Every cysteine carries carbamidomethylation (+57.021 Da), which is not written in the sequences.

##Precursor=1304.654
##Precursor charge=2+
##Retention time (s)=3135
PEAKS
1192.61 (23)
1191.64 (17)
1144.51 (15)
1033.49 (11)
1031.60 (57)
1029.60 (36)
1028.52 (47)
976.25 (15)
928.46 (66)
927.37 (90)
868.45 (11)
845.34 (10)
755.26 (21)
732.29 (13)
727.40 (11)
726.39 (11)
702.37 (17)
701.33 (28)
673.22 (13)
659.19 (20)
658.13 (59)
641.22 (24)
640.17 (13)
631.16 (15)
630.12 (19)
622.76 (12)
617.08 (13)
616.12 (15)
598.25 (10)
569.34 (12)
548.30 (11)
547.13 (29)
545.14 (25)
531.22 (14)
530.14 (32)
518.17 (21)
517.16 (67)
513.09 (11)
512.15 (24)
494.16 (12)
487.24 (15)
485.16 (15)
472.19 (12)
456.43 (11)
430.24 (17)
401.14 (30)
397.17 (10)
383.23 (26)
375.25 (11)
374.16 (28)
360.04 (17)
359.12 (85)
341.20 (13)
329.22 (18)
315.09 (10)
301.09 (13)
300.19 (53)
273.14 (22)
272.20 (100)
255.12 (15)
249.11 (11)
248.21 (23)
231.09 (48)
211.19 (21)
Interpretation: WITEQPLYIESGYTPEAISTGPR (0.99)
Elemental formula: C119H178N28O38
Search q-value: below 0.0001
From protein: Putative 3-methyladenine DNA glycosylase (yxlJ, P94378)
Location: 148-170
Precursor neutral mass: 2607.293 Da
Stretches of unproven order: W1-I2, E10-G12, P15-E16, A17-I18, G21-R23
Fragment assignments: [(255.12, "y2-NH3"), (272.20, "a2 or y2"), (300.19, "b2"), (329.22, "y3"), (383.23, "b3-H2O"), (401.14, "b3"), (430.24, "y4"), (512.15, "b4-H2O"), (513.09, "b4-H2O M+1"), (517.16, "y5"), (518.17, "y5 M+1"), (530.14, "b4"), (531.22, "b4 M+1"), (640.17, "b5-H2O"), (641.22, "b5-NH3"), (658.13, "b5"), (659.19, "b5 M+1"), (701.33, "y7"), (755.26, "b6"), (868.45, "b7"), (927.37, "y9"), (928.46, "y9 M+1"), (1028.52, "y10"), (1029.60, "y10 M+1"), (1031.60, "b8"), (1144.51, "b9"), (1191.64, "y11")]

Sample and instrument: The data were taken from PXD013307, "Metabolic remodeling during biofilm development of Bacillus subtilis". The sample was taken from Bacillus subtilis subsp. subtilis NCIB 3610 = ATCC 6051 = DSM 10. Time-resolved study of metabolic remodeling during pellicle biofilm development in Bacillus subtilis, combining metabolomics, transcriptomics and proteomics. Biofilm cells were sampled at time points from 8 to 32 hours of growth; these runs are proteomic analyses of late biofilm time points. Recorded for this sample: strain: NCIB 3610; material: pellicle biofilm cells; time: 32 h. For digestion, trypsin was used. Frag. method: HCD. Low-resolution MS/MS; allow 0.5 m/z on fragment masses.